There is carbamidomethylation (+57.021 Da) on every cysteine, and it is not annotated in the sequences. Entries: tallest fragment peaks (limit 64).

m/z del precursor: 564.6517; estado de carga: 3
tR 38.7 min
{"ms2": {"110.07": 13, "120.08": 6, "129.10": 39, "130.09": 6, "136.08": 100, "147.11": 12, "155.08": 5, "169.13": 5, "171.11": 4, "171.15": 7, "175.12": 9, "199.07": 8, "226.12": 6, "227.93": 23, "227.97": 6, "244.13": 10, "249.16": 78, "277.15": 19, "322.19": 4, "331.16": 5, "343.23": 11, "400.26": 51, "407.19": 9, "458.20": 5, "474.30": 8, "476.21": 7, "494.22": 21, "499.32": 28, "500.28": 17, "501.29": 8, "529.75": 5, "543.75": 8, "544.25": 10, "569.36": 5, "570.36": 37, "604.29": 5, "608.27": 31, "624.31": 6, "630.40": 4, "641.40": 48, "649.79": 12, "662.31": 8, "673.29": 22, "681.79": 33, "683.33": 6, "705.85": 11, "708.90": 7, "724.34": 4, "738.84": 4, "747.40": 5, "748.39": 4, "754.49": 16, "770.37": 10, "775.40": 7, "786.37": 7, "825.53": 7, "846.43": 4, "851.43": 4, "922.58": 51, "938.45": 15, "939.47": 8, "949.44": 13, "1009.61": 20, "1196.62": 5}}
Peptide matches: {"YIYDKSPALAAVGPVK": "almost certain, 99%"}
Formula: C80H126N18O22; Explained intensity: 63%; Cleavages seen: 12 of 15; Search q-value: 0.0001; Observed mass: 1690.933 Da; Residues the ladder does not order: Y1-I2, Y3-D4, P14-V15
Fragment matches: [(129.10, "y_1-H2O"), (130.09, "y_1-NH3"), (136.08, "Y immonium"), (147.11, "y_1"), (155.08, "GP internal"), (171.11, "AV internal"), (244.13, "DK internal"), (249.16, "a_2"), (277.15, "b_2"), (331.16, "DKS internal"), (343.23, "y_3"), (400.26, "y_4"), (407.19, "YDK internal"), (494.22, "YDKS internal"), (499.32, "y_5"), (569.36, "y_12++"), (570.36, "y_6"), (641.40, "y_7"), (683.33, "b_5"), (754.49, "y_8"), (770.37, "b_6"), (825.53, "y_9"), (922.58, "y_10"), (938.45, "b_8"), (1009.61, "y_11")]

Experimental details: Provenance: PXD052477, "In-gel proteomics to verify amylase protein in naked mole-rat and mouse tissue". Species in the dataset: Mus musculus and Heterocephalus glaber. Experimental condition: extract: in-gel tryptic digest. The protease here was trypsin. For these measurements the instrument was Orbitrap Exploris 480 and fragmentation was done by HCD.